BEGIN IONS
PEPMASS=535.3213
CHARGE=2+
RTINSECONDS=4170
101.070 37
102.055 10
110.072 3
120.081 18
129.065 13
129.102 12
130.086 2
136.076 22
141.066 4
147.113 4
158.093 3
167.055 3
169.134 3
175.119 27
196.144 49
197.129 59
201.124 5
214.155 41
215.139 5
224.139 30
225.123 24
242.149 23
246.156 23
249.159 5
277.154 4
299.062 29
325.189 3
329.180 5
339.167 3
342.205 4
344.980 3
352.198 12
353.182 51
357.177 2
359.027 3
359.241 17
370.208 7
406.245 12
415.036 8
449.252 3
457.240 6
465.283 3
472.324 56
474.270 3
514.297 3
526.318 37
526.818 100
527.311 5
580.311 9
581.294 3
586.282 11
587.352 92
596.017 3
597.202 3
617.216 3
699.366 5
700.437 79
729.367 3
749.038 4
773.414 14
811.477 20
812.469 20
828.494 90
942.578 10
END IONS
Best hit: QLQLDLLAR
Estimated probability: 99%
PTMs: none
Formula: C47H84N14O14
Monoisotopic mass: 1068.6291 Da
Mass error: -1.0 ppm
Explained intensity: 57%
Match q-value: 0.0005
Source protein: Dynein axonemal heavy chain 7 (Dhc36C, A0A6H2EJG3)
Residues: 555-563
Protein's organism: Drosophila melanogaster
Order not fixed by the main ion series: Q1-L2
Assigned peaks: 101.070 [a1]; 158.093 [y1-NH3]; 175.119 [y1]; 214.155 [a2]; 224.139 [b2-H2O]; 225.123 [b2-NH3]; 242.149 [b2]; 246.156 [y2]; 342.205 [y6-NH3++]; 352.198 [b3-H2O]; 353.182 [b3-NH3]; 357.177 [int(QLD)]; 359.241 [y3]; 370.208 [b3]; 465.283 [b4-H2O]; 472.324 [y4]; 526.318 [precursor-H2O++]; 580.311 [b5-H2O]; 581.294 [b5-NH3]; 587.352 [y5]; 700.437 [y6]; 828.494 [y7]

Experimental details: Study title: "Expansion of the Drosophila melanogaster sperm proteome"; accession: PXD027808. Biological source: Drosophila melanogaster. Sample details: strain: w1118; material: sperm from seminal vesicles; time: 7 days old; medium: cornmeal medium. Proteolysis was carried out with trypsin. What were the spectra measured on? Q Exactive.